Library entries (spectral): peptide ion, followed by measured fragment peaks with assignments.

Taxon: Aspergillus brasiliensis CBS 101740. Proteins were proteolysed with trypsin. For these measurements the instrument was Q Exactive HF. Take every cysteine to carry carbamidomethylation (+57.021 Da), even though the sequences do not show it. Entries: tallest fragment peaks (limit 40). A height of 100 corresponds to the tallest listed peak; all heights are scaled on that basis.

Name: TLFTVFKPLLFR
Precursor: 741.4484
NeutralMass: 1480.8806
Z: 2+
msms:
  110.071: 17
  120.081: 65  # immonium F
  129.102: 44
  136.076: 26
  138.381: 12
  140.544: 12
  158.860: 14
  175.118: 39  # y1
  186.125: 13
  187.144: 83  # a2
  201.122: 18  # internal TV
  215.138: 72  # b2
  249.123: 18  # internal FT
  250.631: 11
  261.159: 11  # internal LF
  273.627: 10
  276.171: 17  # internal FK
  299.060: 15
  330.180: 16
  362.204: 15  # b3
  406.050: 12
  445.244: 20  # b4-H2O
  561.356: 14
  624.153: 14
  634.384: 19  # y10++
  645.410: 79  # y5
  729.218: 11
  744.972: 12
  773.501: 30  # y6
  920.575: 100  # y7
  1012.473: 13
  1019.642: 31  # y8
  1120.685: 37  # y9
  1267.747: 33  # y10
Confidence in the match: 0.99

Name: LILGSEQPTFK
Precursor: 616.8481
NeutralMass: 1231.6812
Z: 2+
msms:
  86.097: 100  # immonium L/I
  86.265: 9
  103.588: 8
  107.130: 9
  110.072: 11
  120.081: 28  # immonium F
  129.102: 28  # y1-H2O
  136.075: 41
  138.407: 10
  147.112: 11  # y1
  168.464: 9
  175.119: 19
  181.097: 15
  183.088: 10
  187.144: 10
  191.912: 8
  199.180: 70  # a2
  200.139: 13
  215.138: 21
  227.175: 30  # b2
  252.307: 11
  294.186: 9
  302.577: 31
  302.619: 21
  379.374: 9
  482.214: 11
  492.282: 22  # y4
  627.357: 12
  643.386: 27
  746.346: 10
  807.433: 11
  871.487: 10
  893.430: 23  # y8
  908.468: 19
  940.509: 13
  1006.514: 31  # y9
Confidence in the match: 0.99

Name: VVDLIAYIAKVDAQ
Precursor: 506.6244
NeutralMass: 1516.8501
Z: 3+
msms:
  120.081: 18
  129.102: 32
  130.050: 22  # y1-NH3
  136.076: 100  # immonium Y
  147.076: 40  # y1
  158.868: 14
  171.150: 39  # a2
  199.143: 15  # b2
  200.140: 17  # internal AK
  201.123: 16  # internal DL-CO
  227.172: 13
  229.118: 33  # internal DL
  243.661: 13
  314.171: 43  # b3
  342.205: 24  # internal DLI
  414.237: 26  # internal AKVD
  419.998: 15
  427.257: 18  # b4
  432.210: 14  # y4
  485.276: 22
  498.296: 13
  560.304: 23  # y5
  631.338: 55  # y6
  761.416: 12
  907.507: 13
Confidence in the match: 0.99